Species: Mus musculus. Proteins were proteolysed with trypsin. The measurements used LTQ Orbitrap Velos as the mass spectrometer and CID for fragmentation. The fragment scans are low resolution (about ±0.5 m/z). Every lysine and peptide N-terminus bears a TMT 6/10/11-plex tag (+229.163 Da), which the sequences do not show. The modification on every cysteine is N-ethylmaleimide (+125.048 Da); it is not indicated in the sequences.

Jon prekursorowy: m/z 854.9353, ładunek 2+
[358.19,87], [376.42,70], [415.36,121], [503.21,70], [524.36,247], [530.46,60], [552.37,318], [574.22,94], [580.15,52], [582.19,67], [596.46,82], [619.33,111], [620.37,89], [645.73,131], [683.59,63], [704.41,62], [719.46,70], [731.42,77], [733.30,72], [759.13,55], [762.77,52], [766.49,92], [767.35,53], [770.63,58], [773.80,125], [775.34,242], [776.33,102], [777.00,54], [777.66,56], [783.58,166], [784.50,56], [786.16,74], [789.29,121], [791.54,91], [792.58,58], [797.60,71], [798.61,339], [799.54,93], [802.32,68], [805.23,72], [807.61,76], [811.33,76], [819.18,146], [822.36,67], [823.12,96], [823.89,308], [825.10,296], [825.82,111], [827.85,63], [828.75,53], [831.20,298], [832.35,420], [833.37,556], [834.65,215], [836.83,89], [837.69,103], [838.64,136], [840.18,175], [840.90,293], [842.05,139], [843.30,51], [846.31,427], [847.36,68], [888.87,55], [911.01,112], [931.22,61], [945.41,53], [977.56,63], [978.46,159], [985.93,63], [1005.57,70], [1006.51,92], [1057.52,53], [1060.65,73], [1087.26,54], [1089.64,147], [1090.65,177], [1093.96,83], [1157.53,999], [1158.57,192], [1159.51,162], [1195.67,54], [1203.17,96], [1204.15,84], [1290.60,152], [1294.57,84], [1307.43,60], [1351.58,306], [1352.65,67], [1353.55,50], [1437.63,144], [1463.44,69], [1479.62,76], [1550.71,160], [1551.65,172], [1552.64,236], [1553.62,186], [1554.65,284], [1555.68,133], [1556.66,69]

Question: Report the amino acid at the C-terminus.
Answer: That is arginine (R).

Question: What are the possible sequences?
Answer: {"QGHPCQWVFPR": "near certain"}

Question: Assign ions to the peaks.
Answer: 704.41 y5+; 832.35 y6+; 1060.65 y7+; 1157.53 y8+; 1294.57 y9+; 1351.58 y10+; 358.19 b1+; 415.36 b2+; 552.37 b3+; 1005.57 b6+; 596.46 b7++; 1290.60 b8+; 1437.63 b9+; 524.36 a3+; 846.31 precursor-H2O++; 1158.57 y8+ M+1; 1352.65 y10+ M+1

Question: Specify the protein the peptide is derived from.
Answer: E3 ubiquitin-protein ligase RNF213 (Rnf213, E9Q555), residues 4247 to 4257.

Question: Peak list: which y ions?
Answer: y5, y6, y7, y8, y9 and y10.